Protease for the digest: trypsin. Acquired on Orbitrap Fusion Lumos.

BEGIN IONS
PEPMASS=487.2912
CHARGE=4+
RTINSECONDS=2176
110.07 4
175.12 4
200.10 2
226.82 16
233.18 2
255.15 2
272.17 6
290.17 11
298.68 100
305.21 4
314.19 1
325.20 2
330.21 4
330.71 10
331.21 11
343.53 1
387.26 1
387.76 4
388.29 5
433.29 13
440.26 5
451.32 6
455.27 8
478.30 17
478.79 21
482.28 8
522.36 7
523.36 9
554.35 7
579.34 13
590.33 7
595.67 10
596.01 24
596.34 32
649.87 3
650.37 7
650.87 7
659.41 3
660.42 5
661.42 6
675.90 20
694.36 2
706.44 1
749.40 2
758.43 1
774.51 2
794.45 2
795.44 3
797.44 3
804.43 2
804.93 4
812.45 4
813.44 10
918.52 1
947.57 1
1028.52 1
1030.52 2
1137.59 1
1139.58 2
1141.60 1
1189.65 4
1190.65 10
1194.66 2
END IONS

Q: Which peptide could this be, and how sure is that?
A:
1. (tmtpro)-QK(tmtpro)LEQDPARPR | secure

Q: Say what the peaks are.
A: [(175.12, "y1"), (255.15, "y2-NH3"), (272.17, "y2"), (290.17, "y5-NH3²⁺"), (298.68, "y5²⁺"), (305.21, "cleaved tag"), (325.20, "int. PAR"), (433.29, "b2²⁺"), (482.28, "y4-NH3"), (554.35, "b4²⁺"), (579.34, "y5-NH3"), (675.90, "b6²⁺"), (694.36, "y6-NH3")]

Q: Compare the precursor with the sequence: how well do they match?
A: Using the theoretical m/z of 487.2911, one obtains an error of +0.1 ppm.

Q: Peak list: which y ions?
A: y1, y2 and y5.

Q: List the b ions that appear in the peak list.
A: b2, b4 and b6.